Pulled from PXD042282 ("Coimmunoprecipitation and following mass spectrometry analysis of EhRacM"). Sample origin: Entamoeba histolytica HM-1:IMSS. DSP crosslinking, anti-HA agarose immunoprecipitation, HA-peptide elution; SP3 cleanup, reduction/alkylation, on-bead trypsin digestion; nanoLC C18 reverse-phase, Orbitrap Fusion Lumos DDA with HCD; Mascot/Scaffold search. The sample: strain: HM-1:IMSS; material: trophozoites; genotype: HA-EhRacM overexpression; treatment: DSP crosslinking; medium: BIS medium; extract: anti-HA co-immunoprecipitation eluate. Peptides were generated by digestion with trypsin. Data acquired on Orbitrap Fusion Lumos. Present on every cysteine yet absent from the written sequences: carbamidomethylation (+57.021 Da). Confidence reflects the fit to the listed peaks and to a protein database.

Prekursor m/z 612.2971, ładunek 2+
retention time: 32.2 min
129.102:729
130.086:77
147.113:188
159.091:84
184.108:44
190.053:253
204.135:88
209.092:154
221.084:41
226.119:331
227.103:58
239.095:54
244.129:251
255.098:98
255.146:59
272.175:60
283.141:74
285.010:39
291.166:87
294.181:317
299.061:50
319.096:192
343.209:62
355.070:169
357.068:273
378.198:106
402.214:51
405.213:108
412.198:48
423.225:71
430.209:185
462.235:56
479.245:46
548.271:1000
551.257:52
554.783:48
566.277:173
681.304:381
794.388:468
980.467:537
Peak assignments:
147.113	y1 +K
204.135	y2 +G
291.166	y3 +S
378.198	y4 +S
479.245	y5 +T
566.277	y6 +S
681.304	y7 +D
794.388	y8 +I
980.467	y9 +W
554.783	y10²⁺ +K
244.129	b2 +DK
430.209	b3 +W
129.102	y1-H2O
130.086	y1-NH3
548.271	y6-H2O
226.119	b2-H2O
227.103	b2-NH3
412.198	b3-H2O
402.214	a3
159.091	W immonium
Top candidate: DKWIDSTSSGK (prob. 0.99)
Mods: none; Chemical formula: C52H82N14O20; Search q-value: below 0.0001; Protein: Calreticulin (CRT, P83003); Organism: Entamoeba histolytica